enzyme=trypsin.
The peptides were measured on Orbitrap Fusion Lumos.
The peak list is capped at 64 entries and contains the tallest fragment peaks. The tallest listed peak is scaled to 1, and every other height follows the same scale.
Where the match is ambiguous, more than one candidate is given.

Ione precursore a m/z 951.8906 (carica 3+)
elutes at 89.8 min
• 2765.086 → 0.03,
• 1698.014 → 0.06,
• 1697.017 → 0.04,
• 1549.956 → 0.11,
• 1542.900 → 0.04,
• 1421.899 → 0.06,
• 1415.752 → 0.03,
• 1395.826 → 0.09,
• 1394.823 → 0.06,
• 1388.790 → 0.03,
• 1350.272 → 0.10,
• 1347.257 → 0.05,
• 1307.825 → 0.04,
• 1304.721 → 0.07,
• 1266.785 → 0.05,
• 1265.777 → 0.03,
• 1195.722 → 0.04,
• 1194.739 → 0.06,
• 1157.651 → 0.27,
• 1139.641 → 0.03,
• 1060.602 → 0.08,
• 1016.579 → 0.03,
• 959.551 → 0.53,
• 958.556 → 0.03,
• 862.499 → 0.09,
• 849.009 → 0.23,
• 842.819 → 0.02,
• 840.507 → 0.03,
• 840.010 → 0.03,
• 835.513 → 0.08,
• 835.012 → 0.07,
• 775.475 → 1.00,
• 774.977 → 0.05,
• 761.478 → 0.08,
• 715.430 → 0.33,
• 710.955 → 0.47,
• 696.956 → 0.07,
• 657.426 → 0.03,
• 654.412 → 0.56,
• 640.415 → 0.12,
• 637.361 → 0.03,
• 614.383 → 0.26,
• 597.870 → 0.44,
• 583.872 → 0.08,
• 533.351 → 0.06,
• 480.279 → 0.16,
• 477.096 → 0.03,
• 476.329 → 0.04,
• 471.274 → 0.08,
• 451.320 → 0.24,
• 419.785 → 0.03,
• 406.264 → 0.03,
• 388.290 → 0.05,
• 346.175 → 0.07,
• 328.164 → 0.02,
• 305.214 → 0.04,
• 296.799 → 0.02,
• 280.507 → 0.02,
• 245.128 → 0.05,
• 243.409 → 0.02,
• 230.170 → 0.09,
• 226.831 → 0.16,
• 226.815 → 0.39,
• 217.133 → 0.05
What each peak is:
m/z 775.48: b8++
m/z 654.41: b6++
m/z 959.55: y5+
m/z 710.96: b7++
m/z 597.87: b5++
m/z 715.43: y3+
m/z 1157.65: y7+
m/z 614.38: y2+
m/z 451.32: y1+
m/z 849.01: b9++
m/z 480.28: y5++
m/z 1549.96: b8+
m/z 862.50: y4+
m/z 1060.60: y6+
m/z 471.27: y5-H2O++
m/z 346.18: internal FPT
m/z 1304.72: y8+
m/z 1194.74: b5+
m/z 1698.01: b9+ isotope
m/z 533.35: b4++
m/z 245.13: internal FP
m/z 217.13: internal FP-CO
m/z 1697.02: b9+
m/z 305.21: tag ion
m/z 1307.83: b6+
m/z 476.33: b3++
m/z 840.51: b9-H2O++ isotope
m/z 840.01: b9-H2O++
m/z 419.79: b2++
m/z 1139.64: y7-H2O+
m/z 1415.75: y9-H2O+
m/z 406.26: b1+
m/z 328.16: internal FPT-H2O
First choice: (tmtpro)-TK(tmtpro)LNELLEFPTPFTYK(tmtpro) [near certain]
Mods: a TMTpro tag on the N-terminus, a TMTpro tag on K2 and a TMTpro tag on K16 | Molecular formula: C117[13C]21H216N22[15N]6O35 | Explained intensity: 73% | Backbone bonds with an ion: 15 of 15 | Precursor neutral mass: 2852.650 Da